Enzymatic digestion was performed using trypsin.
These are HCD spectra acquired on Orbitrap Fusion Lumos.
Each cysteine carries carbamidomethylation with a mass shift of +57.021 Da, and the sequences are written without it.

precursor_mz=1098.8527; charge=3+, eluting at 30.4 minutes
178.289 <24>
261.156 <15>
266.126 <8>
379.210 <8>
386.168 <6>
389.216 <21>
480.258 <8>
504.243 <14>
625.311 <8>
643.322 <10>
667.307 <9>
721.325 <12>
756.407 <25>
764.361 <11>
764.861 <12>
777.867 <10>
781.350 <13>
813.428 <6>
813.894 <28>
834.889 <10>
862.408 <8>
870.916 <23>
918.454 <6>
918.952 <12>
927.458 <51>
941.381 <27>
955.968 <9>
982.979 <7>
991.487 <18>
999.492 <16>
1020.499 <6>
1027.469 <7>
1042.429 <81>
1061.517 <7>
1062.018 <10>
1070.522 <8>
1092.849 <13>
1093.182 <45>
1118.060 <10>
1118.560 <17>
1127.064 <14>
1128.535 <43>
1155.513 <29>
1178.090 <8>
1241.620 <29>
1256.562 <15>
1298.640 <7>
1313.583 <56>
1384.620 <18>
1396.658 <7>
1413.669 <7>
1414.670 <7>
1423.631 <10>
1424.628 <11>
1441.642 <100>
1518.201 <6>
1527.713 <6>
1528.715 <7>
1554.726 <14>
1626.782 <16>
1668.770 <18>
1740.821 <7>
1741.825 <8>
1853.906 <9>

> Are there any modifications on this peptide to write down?
No, none to report.

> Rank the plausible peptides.
AGHLTYLGDAEIGDNVNIGAGTITCNYDGANK
Chance of being right: 99%

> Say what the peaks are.
y2 = 261.156 | b3 = 266.126 | b4 = 379.210 | internal GDNV = 386.168 | y4 = 389.216 | b5 = 480.258 | y5 = 504.243 | b6-H2O = 625.311 | b6 = 643.322 | y6 = 667.307 | y14^2+ = 721.325 | b7 = 756.407 | b15^2+ = 764.361 | b15^2+ 13C = 764.861 | y15^2+ = 777.867 | y7 = 781.350 | b8 = 813.428 | b16^2+ = 813.894 | y16^2+ = 834.889 | b17-NH3^2+ = 862.408 | b17^2+ = 870.916 | b18-H2O^2+ = 918.454 | b18-NH3^2+ = 918.952 | b18^2+ = 927.458 | y8 = 941.381 | b19^2+ = 955.968 | b20-NH3^2+ = 982.979 | b20^2+ = 991.487 | b10 = 999.492 | y20^2+ = 1027.469 | y9 = 1042.429 | b22-H2O^2+ = 1061.517 | b22-NH3^2+ = 1062.018 | b22^2+ = 1070.522 | precursor-H2O^3+ = 1092.849 | precursor-NH3^3+ = 1093.182 | b23-H2O^2+ = 1118.060 | b23-NH3^2+ = 1118.560 | b23^2+ = 1127.064 | b11 = 1128.535 | y10 = 1155.513 | b12 = 1241.620 | y11 = 1256.562 | b13 = 1298.640 | y12 = 1313.583 | y13 = 1384.620 | b14 = 1413.669 | b14 13C = 1414.670 | y14-H2O = 1423.631 | y14-NH3 = 1424.628 | y14 = 1441.642 | b15 = 1527.713 | b15 13C = 1528.715 | y15 = 1554.726 | b16 = 1626.782 | y16 = 1668.770 | b17 = 1740.821 | b17 13C = 1741.825 | b18 = 1853.906

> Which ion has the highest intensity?
m/z 1441.642 corresponds to y14, i.e. the last 14 residues (GAGTITCNYDGANK), charge 1+.

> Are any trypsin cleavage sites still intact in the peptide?
None were missed.

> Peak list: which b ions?
b3, b4, b5, b6, b7, b8, b10, b11, b12, b13, b14, b15, b16, b17, b18, b19, b20, b22 and b23.

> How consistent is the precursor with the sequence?
m/z calculated: 1098.8492. Resulting error: +3.2 ppm.